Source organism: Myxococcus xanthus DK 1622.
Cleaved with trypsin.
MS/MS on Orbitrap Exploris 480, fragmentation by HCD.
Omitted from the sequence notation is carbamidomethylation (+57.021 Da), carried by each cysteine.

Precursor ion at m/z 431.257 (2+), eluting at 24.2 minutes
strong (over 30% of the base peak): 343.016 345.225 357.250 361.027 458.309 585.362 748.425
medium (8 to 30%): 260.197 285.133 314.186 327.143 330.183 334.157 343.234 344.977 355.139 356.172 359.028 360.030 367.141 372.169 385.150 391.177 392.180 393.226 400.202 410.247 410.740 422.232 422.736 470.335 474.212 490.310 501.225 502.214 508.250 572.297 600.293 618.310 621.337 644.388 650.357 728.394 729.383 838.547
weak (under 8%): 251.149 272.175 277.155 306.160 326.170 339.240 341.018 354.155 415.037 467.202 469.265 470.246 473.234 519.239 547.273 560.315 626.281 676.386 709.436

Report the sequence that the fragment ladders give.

The precursor m/z of 431.257 at charge 2+ translates to a neutral mass of 860.499 Da.

The y series goes from the C-terminus, and its starting value is water plus a proton (19.018):
y2 260.197: +241.179 = a mass that would fit K + L/I
y3 357.250: +97.053 = P
y4 470.335: +113.085 = L/I
y5 585.362: +115.027 = D
y6 748.425: +163.063 = Y
Between the last y ion and the whole peptide (MH+): 113.08 = L/I

With a proton (1.007) as the starting point, the b ladder from the N-terminus reads:
b2 277.155: +276.148 = a mass that would fit L/I + Y
b3 392.180: +115.025 = D

What the steps support is LYDLP<gap 241.179>; they leave the rest open. L is written for L/I.

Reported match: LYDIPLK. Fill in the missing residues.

241.179 Da is LK, whose residues add up to 241.179.
Its calculated mass is 860.501 Da, and the precursor gives 860.499.

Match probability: 98%
Annotated peaks:
  260.20 y2+
  277.16 b2+
  326.17 internal-DIP
  339.24 y3-H2O+
  357.25 y3+
  392.18 b3+
  470.34 y4+
  585.36 y5+
  748.43 y6+